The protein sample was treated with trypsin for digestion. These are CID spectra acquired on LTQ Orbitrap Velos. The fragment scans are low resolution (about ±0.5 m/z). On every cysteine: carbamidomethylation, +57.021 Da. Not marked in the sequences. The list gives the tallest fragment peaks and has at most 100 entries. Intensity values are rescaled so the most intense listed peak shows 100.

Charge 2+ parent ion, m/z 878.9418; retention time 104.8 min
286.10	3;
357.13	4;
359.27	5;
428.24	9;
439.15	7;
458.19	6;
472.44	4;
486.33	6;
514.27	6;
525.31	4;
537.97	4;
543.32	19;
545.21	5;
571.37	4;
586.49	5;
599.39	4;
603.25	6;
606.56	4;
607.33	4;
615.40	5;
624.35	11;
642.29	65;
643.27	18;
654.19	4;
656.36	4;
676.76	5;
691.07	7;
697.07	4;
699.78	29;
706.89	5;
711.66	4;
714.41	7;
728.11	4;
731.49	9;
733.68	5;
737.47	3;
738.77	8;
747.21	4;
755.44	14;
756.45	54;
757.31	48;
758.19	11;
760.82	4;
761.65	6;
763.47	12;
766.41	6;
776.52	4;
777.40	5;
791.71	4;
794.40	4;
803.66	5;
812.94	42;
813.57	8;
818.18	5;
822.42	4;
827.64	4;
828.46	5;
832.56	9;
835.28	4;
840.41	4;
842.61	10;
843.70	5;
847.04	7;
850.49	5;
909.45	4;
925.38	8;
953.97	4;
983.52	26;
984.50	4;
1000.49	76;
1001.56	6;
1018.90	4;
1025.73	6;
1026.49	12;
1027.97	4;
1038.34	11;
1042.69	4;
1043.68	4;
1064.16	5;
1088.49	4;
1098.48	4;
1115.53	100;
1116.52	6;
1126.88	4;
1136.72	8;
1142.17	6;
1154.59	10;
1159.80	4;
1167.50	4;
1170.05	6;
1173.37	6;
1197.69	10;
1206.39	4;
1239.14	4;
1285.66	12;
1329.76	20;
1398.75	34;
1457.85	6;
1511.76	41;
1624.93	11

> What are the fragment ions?
1115.53 y10, 1000.49 y9, 642.29 b6, 1511.76 b14, 1398.75 b13, 983.52 y9-NH3, 1329.76 y12, 543.32 b5, 643.27 b6 13C, 1285.66 b12, 1026.49 b10, 1624.93 b15, 624.35 b6-H2O, 1154.59 b11, 1197.69 y11-NH3, 832.56 y7, 731.49 y6, 428.24 b4, 714.41 y6-NH3, 1001.56 y9 13C, 1457.85 y13, 1116.52 y10 13C, 359.27 y3, 984.50 y9-NH3 13C, 525.31 b5-H2O, 472.44 y4

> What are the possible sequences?
DALQDVDPATQMLLLN (0.99)

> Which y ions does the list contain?
y3, y4, y6, y7, y9, y10, y12 and y13.

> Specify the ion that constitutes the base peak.
The peak at m/z 1115.53 is the ion y10, which here means the last 10 residues (DPATQMLLLN), charge 1+.

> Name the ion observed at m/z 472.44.
The peak at m/z 472.44 is y4: the last 4 residues (LLLN), charge 1+.

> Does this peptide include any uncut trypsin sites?
No, none.